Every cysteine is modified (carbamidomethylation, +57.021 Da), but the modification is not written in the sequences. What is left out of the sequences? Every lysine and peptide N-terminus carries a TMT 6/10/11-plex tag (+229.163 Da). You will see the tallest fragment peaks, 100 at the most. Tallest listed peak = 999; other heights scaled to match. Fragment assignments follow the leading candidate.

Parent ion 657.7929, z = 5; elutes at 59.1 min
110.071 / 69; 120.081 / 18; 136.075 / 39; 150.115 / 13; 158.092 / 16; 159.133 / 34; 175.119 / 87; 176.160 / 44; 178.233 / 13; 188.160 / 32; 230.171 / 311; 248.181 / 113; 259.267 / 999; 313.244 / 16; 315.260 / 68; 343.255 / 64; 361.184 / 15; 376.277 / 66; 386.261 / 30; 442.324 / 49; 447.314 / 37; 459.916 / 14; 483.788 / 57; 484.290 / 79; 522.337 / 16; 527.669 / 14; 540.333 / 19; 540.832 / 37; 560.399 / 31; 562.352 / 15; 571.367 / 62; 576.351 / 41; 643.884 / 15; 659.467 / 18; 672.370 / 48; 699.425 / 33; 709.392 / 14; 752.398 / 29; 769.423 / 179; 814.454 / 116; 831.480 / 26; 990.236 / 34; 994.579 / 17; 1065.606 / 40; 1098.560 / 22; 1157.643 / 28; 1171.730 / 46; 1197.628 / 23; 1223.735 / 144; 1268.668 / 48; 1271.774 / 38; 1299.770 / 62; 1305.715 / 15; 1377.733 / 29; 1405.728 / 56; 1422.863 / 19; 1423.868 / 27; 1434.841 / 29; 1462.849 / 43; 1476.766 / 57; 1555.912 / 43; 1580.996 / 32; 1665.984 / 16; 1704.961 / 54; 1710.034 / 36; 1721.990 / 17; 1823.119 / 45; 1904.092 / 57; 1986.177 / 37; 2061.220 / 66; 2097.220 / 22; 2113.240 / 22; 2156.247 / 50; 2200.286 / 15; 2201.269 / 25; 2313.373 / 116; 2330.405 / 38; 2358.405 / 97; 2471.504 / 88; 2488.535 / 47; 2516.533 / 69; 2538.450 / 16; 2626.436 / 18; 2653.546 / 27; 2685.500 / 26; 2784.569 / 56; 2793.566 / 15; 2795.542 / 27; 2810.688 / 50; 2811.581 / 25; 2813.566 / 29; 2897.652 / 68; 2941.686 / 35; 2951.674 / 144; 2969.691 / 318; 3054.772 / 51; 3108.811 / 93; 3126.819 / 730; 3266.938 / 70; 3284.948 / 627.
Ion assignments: 175.119 (y1) | 361.184 (y3) | 672.370 (y6) | 769.423 (y7) | 1223.735 (y9) | 1580.996 (y10) | 527.669 (y10+++) | 1710.034 (y11) | 1823.119 (y12) | 1986.177 (y13) | 2471.504 (y15) | 343.255 (b1) | 442.324 (b2) | 571.367 (b3) | 699.425 (b4) | 814.454 (b5) | 1299.770 (b7) | 1704.961 (b10) | 2516.533 (b13) | 1555.912 (b19++) | 158.092 (y1-NH3) | 752.398 (y7-NH3) | 2097.220 (y14-NH3) | 315.260 (a1) | 1271.774 (a7) | 2488.535 (a13) | 3284.948 (p) | 136.075 (imm(Y)) | 230.171 (tag ion)
Assignment: LVEQDKQYLEKPKPPTIGER
Match confidence: 99%
PTMs: only the fixed ones
Chemical formula: C138[13C]16H254N32[15N]4O41
Monoisotopic mass: 3283.9315 Da
Share of listed intensity explained: 34%
From protein: Probable 3'-5' exonuclease KapD (kapD, O05231)
Position in protein: 175-194
Species: Bacillus subtilis
Order not fixed by the main ion series: K6-Q7, P12-K13, P15-I17, G18-E19

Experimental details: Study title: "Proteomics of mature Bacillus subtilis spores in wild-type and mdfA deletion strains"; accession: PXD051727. This one is from Bacillus subtilis PY79. Sample details: strain: PY79; material: mature spores; extract: high pH reversed-phase peptide fraction; fraction: 6. Proteolysis was carried out with trypsin. The measurements were made on Orbitrap Fusion.